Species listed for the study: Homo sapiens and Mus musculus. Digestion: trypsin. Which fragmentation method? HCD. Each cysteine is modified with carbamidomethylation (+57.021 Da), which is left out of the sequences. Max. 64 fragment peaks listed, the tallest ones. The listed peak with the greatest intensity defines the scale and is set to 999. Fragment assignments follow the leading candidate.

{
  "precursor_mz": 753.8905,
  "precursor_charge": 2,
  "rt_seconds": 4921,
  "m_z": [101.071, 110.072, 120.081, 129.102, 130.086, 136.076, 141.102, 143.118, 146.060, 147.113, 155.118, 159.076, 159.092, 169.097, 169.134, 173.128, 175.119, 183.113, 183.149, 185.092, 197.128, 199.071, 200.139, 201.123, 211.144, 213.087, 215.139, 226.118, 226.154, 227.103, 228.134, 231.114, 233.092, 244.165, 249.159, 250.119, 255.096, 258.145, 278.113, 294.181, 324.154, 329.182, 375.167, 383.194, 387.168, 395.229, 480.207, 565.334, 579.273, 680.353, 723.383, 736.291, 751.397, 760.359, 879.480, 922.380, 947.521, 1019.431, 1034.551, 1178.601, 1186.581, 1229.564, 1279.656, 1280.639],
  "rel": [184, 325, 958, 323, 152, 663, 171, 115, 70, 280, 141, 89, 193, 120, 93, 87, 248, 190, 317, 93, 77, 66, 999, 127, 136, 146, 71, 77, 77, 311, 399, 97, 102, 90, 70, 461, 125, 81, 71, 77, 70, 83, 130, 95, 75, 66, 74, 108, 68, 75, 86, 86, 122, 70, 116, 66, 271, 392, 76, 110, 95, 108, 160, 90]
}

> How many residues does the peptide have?
Its length is 15 residues.

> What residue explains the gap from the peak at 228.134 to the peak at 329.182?
Observed 101.048, residue mass 101.048, matched to threonine (T).

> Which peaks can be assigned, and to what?
147.11  y1 +K
565.33  y5
751.40  y7 +AD
947.52  y9 +PV
1034.55  y10 +S
1178.60  y12 +GS
1279.66  y13 +T
228.13  b2 +NI
329.18  b3 +T
129.10  y1-H2O
130.09  y1-NH3
200.14  a2
383.19  internal PVAD
120.08  F immonium

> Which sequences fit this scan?
NITGSSPVADFSAIK (almost certain, 99%)

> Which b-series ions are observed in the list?
b2 and b3.

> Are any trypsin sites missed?
No, none.

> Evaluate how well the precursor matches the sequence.
We calculate m/z 753.8936, so the error is -4.1 ppm.